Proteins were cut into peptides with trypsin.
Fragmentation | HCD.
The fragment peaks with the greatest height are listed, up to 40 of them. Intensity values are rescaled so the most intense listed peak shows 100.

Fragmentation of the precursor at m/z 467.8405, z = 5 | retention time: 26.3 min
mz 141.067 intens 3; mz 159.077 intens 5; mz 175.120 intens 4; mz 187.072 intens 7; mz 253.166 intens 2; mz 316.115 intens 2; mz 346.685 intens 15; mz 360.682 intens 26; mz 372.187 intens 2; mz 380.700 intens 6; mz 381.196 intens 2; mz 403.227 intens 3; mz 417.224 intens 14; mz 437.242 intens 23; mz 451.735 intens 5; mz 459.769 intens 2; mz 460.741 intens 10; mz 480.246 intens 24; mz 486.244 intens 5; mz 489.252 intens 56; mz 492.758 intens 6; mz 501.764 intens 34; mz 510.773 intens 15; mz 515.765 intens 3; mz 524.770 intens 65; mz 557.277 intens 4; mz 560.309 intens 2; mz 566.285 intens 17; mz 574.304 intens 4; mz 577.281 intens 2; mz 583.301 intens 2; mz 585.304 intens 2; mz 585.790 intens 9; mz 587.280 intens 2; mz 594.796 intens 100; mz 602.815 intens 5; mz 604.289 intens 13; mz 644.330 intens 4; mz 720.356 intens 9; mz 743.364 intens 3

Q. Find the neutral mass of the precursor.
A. Subtract 1.00728 from the m/z and multiply the result by 5: 2334.166 Da.

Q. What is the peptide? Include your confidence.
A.
- RSQGGPHLSGAVGEEIRPSMNR (almost certain, 99%)

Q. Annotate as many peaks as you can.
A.
mz,ion
159.077,internal GE-CO
175.120,y_1
187.072,internal GE
316.115,internal GEE
360.682,b_7²⁺
372.187,y_6-NH3²⁺
380.700,y_6²⁺
417.224,b_8²⁺
437.242,y_7²⁺
451.735,b_9-H2O²⁺
460.741,b_9²⁺
480.246,b_10-H2O²⁺
486.244,b_5
489.252,b_10²⁺
492.758,y_8-H2O²⁺
501.764,y_8²⁺
515.765,b_11-H2O²⁺
524.770,b_11²⁺
557.277,y_9-H2O²⁺
566.285,y_9²⁺
574.304,b_12²⁺
583.301,b_6
585.790,y_10-H2O²⁺
594.796,y_10²⁺
602.815,b_13²⁺
604.289,y_5
644.330,y_11²⁺
720.356,b_7
743.364,y_6-NH3